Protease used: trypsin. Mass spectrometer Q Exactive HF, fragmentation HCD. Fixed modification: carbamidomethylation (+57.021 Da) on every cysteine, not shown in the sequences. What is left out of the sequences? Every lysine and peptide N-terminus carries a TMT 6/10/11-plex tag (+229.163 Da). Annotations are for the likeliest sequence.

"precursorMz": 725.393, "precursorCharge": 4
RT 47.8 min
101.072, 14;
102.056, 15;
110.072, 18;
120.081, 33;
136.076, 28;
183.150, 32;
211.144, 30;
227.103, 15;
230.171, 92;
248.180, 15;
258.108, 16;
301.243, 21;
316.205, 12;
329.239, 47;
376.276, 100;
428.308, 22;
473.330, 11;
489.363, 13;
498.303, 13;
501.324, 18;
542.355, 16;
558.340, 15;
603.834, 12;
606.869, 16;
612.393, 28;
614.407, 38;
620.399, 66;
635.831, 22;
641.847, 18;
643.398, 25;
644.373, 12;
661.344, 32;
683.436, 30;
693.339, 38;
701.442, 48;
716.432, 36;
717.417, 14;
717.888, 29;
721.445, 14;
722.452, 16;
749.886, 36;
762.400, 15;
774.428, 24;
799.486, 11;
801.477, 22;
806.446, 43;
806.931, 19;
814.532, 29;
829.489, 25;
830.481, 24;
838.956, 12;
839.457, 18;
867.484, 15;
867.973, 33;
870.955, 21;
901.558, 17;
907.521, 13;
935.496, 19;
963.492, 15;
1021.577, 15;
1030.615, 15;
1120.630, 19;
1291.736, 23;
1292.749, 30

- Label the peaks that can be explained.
  101.07 = imm(Q) | 102.06 = imm(E) | 230.17 = intact tag | 376.28 = y1 | 473.33 = a3 | 498.30 = y4++ | 501.32 = b3 | 603.83 = y6-CH4SO++ | 614.41 = b4 | 635.83 = y6++ | 661.34 = y7-CH4SO++ | 683.44 = b5-H2O | 693.34 = y7++ | 701.44 = b5 | 717.89 = y8-CH4SO++ | 749.89 = y8++ | 814.53 = b6 | 838.96 = y10-CH4SO++ | 839.46 = y10-CH4SO++ iso1 | 870.96 = y10++ | 901.56 = b7

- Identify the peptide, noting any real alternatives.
  1. GTLLSLSEQELLDCDKM(ox)DK - near certain

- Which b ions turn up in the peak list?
  b3, b4, b5, b6 and b7.